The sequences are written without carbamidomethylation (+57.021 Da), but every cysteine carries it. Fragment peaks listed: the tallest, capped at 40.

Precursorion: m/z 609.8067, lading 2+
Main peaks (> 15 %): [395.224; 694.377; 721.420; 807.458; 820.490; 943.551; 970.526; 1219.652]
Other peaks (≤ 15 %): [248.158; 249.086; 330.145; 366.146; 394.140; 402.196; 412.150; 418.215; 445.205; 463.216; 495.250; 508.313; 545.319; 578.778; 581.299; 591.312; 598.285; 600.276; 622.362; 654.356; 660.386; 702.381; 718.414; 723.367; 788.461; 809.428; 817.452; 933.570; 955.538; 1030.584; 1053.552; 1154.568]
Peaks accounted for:
mz,ion
248.158,y2
395.224,y3
508.313,y4
694.377,y6
807.458,y7
970.526,y8
249.086,b2
412.150,b3
1053.552,y9-H2O
394.140,b3-H2O
463.216,int. YIGE
Likeliest peptide: M[Oxidation]TYIGEIFTK
Conf.: near certain
Modifications: oxidation on M1; Bonds covered: 6 of 9; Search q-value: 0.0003; Neutral mass: 1217.599 Da; Order not shown by the fragments: M1-T2, G5-E6, T9-K10

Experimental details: The origin of the sample is Mus musculus. Sample details: material: sperm from caudal epididymis; time: 8 weeks old; multiplexed genotypes: Tmem232 knockout and wild type. The protease used was trypsin. The instrument was timsTOF Pro. Where isotope peaks gave a fragment's charge, it was converted to its singly charged m/z.